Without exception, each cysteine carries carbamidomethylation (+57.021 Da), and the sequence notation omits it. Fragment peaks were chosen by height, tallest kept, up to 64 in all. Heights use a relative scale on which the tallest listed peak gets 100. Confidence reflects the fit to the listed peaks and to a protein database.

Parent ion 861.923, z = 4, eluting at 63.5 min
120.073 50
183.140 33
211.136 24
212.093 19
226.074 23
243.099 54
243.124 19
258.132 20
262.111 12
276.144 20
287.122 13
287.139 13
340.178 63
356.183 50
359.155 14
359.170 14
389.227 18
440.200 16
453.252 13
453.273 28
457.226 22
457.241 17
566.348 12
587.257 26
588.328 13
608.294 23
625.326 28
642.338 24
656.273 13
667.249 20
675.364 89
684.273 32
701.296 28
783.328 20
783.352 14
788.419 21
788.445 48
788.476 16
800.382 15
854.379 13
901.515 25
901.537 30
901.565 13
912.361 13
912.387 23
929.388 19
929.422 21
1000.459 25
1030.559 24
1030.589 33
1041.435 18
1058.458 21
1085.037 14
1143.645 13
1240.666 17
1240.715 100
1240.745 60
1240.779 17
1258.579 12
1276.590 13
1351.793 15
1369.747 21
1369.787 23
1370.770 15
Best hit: NQLTSVGDEGGFAPNFNNNVEPLEIISQAIEK, very likely
PTMs: none
Calculated monoisotopic mass: 3443.6845 Da
Bonds covered: 11 of 31
Protein match: Enolase (eno, Q9ZMS6)
Position in protein: 197-228
Organism: Helicobacter pylori
Neutral mass: 3443.663 Da
Stretches of unproven order: N1-T4, S5-G11, F12-A13, P14-V20, Q28-K32
Fragment annotation: y11+ = 1240.72; y6+ = 675.36; y7+ = 788.45; y9+ = 1030.59; y8+ = 901.54; internal PNFNNN = 701.30; b6-H2O+ = 625.33; internal PNFNN = 587.26; b11+ = 1058.46; y12+ = 1369.75; b11-NH3+ = 1041.44; b4+ = 457.24; internal SVGD = 359.16; internal PNF = 359.17; y10+ = 1143.65; y5+ = 588.33; b13+ = 1276.59; b13-H2O+ = 1258.58

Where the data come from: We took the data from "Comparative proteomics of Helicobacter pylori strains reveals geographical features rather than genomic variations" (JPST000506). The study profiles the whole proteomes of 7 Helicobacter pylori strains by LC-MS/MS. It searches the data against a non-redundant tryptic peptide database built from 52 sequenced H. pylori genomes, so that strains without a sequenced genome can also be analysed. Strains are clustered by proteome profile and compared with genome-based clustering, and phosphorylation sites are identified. The sample: organism: Helicobacter pylori. Proteins were proteolysed with trypsin.